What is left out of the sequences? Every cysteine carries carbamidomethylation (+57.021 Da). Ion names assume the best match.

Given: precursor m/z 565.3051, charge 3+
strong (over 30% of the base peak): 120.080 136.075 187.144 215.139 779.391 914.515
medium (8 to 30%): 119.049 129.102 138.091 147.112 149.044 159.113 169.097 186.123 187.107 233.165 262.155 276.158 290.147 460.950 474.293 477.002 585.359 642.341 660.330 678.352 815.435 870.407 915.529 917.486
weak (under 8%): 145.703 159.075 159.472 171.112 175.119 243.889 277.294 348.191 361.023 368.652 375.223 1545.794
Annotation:
120.08 imm(F)
129.10 y1-H2O
147.11 y1
276.16 y2
375.22 y3
474.29 y4
660.33 b6-H2O
678.35 b6
917.49 y8
Hits:
* KTAEFTVSNEIVVEK (prob. 90%)
Mods: none
Chemical formula: C75H124N18O26
Calculated monoisotopic mass: 1692.8934 Da
Error: +0.0 ppm
Matched intensity: 22%
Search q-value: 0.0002
From protein: Beta-glucosidase (SAMN05444388_104193, A0A1M5MJ24)
Protein positions: 784-798
Stretches of unproven order: K1-T6, S8-I11

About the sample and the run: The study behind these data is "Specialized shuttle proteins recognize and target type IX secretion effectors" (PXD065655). Species of origin: Flavobacterium johnsoniae. The study asks which PorP/SprF-like shuttle proteins recognize Type B C-terminal domains (CTDs) of type IX secretion substrates in Flavobacterium johnsoniae. Strains producing sfGFP fused to various CTDs, or periplasmic sfGFP as a control, were cross-linked and anti-GFP pull-downs were analysed by label-free quantitative proteomics, with three biological replicates each injected three times. Cells cross-linked with DSSO, lysed in DDM, anti-GFP agarose pull-down, short SDS-PAGE stacking, in-gel trypsin digest; nanoLC C18 50 cm, Q Exactive Plus, data-dependent top-10 HCD, label-free quantification. Conditions of this sample: strain: CJ1827 (streptomycin-resistant derivative of ATCC 17061); material: cell lysate; medium: Casitone Yeast Extract (CYE); extract: anti-GFP co-immunoprecipitation after DSSO cross-linking. Proteolysis: trypsin. Recorded on Q Exactive Plus. Fragments with a clear isotope pattern were recalculated as singly charged ions.